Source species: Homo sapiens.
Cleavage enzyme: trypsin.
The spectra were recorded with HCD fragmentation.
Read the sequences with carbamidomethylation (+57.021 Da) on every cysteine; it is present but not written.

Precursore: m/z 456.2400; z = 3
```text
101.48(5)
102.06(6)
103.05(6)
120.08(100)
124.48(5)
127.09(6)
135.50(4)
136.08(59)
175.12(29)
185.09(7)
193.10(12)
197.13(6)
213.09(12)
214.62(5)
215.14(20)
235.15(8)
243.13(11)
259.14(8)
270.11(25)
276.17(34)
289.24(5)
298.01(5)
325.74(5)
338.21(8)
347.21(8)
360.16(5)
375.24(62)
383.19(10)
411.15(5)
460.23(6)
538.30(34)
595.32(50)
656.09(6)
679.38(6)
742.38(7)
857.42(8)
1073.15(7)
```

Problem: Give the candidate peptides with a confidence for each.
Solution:
  ELLGPDFGYVTR [99%]

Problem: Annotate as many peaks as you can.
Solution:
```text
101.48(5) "unassigned"
102.06(6) "a1"
103.05(6) "unassigned"
120.08(100) "imm(F)"
124.48(5) "unassigned"
127.09(6) "unassigned"
135.50(4) "unassigned"
136.08(59) "imm(Y)"
175.12(29) "y1"
185.09(7) "internal-PD-CO"
193.10(12) "unassigned"
197.13(6) "unassigned"
213.09(12) "internal-PD"
214.62(5) "unassigned"
215.14(20) "a2"
235.15(8) "unassigned"
243.13(11) "b2"
259.14(8) "y2-NH3"
270.11(25) "internal-GPD"
276.17(34) "y2"
289.24(5) "unassigned"
298.01(5) "unassigned"
325.74(5) "unassigned"
338.21(8) "b3-H2O"
347.21(8) "unassigned"
360.16(5) "internal-PDF"
375.24(62) "y3"
383.19(10) "internal-LGPD"
411.15(5) "unassigned"
460.23(6) "unassigned"
538.30(34) "y4"
595.32(50) "y5"
656.09(6) "unassigned"
679.38(6) "unassigned"
742.38(7) "unassigned"
857.42(8) "y7"
1073.15(7) "unassigned"
```

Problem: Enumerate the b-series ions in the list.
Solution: b2.

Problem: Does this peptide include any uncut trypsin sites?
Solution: Zero missed sites.

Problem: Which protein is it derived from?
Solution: Protein-arginine deiminase type-2 (PADI2, Q9Y2J8), residues 384 to 395.

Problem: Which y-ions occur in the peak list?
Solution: y1, y2, y3, y4, y5 and y7.